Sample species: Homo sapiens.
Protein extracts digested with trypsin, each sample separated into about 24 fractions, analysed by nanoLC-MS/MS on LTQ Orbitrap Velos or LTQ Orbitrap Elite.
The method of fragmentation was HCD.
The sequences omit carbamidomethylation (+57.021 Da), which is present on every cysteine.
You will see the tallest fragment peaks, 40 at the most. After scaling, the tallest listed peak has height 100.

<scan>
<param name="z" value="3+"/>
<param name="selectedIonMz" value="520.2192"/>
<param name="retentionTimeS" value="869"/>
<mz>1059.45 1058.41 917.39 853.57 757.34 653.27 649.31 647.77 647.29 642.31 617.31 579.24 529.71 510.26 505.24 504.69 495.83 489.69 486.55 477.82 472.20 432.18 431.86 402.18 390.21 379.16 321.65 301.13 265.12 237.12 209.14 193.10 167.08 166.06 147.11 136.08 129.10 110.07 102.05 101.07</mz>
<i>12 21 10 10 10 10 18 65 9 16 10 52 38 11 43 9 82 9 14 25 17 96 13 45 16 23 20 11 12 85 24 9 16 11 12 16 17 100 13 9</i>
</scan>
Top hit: TYHVDAN(+0.98)DHDQSR, 0.99
Modified residues: deamidation on N7
Calculated monoisotopic mass: 1557.6444 Da
Precursor mass error: -5.5 ppm
Share of listed intensity explained: 66%
Protein: Semenogelin-1 (SEMG1, P04279)
Protein's organism: Homo sapiens
Observed mass: 1557.636 Da
Residues the ladder does not order: T1-Y2, A6-N7, Q11-R13
What each peak is: 390.21 y3, 505.24 y4, 642.31 y5, 321.65 y5(2+), 379.16 y6(2+), 472.20 y8(2+), 1058.41 y9, 529.71 y9(2+), 579.24 y10(2+), 647.77 y11(2+), 432.18 y11(3+), 265.12 b2, 402.18 b3, 237.12 a2, 301.13 internal-YH, 101.07 imm. Q, 110.07 imm. H, 136.08 imm. Y